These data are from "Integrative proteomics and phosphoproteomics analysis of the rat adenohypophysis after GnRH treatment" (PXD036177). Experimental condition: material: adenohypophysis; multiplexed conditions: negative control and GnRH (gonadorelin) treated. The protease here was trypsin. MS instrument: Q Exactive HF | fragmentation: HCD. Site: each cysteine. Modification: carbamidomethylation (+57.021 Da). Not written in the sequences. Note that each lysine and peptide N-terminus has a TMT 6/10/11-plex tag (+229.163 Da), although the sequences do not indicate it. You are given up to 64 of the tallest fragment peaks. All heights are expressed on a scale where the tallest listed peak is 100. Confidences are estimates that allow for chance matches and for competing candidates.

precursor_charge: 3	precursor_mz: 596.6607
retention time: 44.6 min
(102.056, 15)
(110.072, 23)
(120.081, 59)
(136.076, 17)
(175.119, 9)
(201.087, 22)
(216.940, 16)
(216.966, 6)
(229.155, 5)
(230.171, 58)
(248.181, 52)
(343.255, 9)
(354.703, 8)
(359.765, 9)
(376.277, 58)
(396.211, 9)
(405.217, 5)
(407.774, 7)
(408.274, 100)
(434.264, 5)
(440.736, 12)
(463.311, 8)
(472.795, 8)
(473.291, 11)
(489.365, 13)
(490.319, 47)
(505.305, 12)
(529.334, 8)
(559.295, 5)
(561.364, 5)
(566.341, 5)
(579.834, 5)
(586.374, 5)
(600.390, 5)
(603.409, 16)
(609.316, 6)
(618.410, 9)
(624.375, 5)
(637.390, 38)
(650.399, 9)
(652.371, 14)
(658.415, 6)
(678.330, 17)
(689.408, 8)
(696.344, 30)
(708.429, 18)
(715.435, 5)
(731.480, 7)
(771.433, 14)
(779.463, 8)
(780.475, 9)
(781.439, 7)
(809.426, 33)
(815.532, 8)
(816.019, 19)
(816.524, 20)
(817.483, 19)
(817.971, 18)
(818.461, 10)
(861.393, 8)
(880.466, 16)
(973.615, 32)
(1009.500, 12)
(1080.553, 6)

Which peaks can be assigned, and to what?
y1 = 376.277; y2 = 490.319; y3 = 637.390; y4 = 708.429; y5 = 779.463; b3 = 609.316; b4 = 696.344; b5 = 809.426; b6 = 880.466; b7 = 1009.500; b8 = 1080.553; y2-NH3 = 473.291; b4-H2O = 678.330; a5 = 781.439; E immonium = 102.056; F immonium = 120.081; Y immonium = 136.076; intact tag = 230.171

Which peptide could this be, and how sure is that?
TDYSIAEAAFNK [99%]

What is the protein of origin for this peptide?
Maltose/maltodextrin-binding periplasmic protein (malE, P0AEX9, Escherichia coli), residues 234 to 245.

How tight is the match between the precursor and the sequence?
The calculated value is m/z 596.6575, and the resulting error is +5.3 ppm.

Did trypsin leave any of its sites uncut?
Zero.

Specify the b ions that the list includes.
b3, b4, b5, b6, b7 and b8.